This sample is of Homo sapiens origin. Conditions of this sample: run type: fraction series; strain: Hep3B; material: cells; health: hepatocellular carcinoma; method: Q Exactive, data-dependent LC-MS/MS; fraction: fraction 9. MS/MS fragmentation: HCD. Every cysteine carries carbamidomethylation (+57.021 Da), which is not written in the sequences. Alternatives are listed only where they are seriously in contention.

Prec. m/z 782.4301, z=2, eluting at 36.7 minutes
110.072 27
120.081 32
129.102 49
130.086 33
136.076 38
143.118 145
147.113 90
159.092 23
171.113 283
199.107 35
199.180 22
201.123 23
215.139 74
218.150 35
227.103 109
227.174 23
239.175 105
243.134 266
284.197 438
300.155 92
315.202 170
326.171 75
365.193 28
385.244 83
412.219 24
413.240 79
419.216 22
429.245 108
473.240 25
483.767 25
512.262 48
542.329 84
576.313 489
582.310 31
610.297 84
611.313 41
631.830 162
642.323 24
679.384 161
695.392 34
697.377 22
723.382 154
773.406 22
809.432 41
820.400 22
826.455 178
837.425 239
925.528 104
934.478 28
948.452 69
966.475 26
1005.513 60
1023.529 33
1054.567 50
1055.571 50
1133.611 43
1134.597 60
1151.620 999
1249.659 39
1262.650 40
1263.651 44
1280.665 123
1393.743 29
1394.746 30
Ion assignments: 147.113 y1 +K | 218.150 y2 +A | 315.202 y3 +P | 429.245 y4 +N | 542.329 y5 +L | 679.384 y6 +H | 826.455 y7 +F | 925.528 y8 +V | 1054.567 y9 +E | 1151.620 y10 +P | 576.313 y10^2+ | 1280.665 y11 +E | 1393.743 y12 +L | 697.377 y12^2+ | 171.113 b2 +GL | 284.197 b3 +L | 413.240 b4 +E | 1249.659 b11 | 129.102 y1-H2O | 130.086 y1-NH3 | 201.123 y2-NH3 | 412.219 y4-NH3 | 809.432 y7-NH3 | 1133.611 y10-H2O | 1134.597 y10-NH3 | 1262.650 y11-H2O | 631.830 y11-H2O^2+ | 143.118 a2 | 385.244 a4 | 199.107 int. EP-CO | 199.180 int. LL-CO | 215.139 int. LE-CO | 227.103 int. EP | 227.174 int. LL | 243.134 int. LE | 326.171 int. PEV | 365.193 int. HLN | 473.240 int. PEVF | 512.262 int. FHLN | 610.297 int. PEVFH | 723.382 int. PEVFHL | 110.072 H immonium | 120.081 F immonium | 1055.571 y9 M+1 | 1263.651 y11-H2O M+1 | 1394.746 y12 M+1
Suggested sequence: GLLEPEVFHLNPAK
P(correct): 0.99
Chemical formula: C73H114N18O20
Calculated monoisotopic mass: 1562.8457 Da
Backbone bonds with an ion: 12 of 13
Protein: Carnitine O-palmitoyltransferase 2, mitochondrial (CPT2, P23786)
Protein's organism: Homo sapiens